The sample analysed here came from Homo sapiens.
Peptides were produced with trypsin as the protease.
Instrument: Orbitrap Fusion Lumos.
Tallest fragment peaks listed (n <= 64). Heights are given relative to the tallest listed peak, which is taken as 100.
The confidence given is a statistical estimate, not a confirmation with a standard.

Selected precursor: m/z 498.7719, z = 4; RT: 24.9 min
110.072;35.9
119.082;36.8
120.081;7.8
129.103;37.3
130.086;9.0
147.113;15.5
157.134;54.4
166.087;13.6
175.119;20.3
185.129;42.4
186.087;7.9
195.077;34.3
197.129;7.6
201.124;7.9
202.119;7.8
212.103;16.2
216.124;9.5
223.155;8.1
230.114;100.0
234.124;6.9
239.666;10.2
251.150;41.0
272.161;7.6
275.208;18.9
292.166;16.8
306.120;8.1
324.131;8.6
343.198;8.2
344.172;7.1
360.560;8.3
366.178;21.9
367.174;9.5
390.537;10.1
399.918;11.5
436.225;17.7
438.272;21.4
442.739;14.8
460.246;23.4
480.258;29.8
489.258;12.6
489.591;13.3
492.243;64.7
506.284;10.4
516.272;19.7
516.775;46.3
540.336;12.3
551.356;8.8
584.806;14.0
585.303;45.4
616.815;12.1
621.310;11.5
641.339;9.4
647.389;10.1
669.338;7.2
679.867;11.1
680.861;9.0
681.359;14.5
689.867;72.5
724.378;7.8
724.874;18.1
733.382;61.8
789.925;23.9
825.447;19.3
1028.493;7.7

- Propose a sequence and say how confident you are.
  TQIALSPNNHEVHIYKK
Confidence: confident

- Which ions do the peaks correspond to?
  b2 230.114 | y11++ 689.867 | y12++ 733.382 | y1-H2O 129.103 | Imm-H 110.072 | y13++ 789.925 | y11+++ 460.246 | int HEV 366.178 | y3 438.272 | b8 825.447 | y2 275.208 | y12-NH3++ 724.874 | b2-H2O 212.103 | y1 147.113 | y11-NH3++ 681.359 | y12+++ isotope 489.591 | y12+++ 489.258 | y10++ 641.339 | y11-H2O++ 680.861 | y1-NH3 130.086 | y4 551.356 | b3 343.198 | a2 202.119 | y12-H2O++ 724.378 | int ALS 272.161

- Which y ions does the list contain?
  y1, y2, y3, y4, y10, y11, y12 and y13.

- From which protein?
  Actin-related protein 2/3 complex subunit 1A (ARPC1A, Q92747), residues 21 to 37.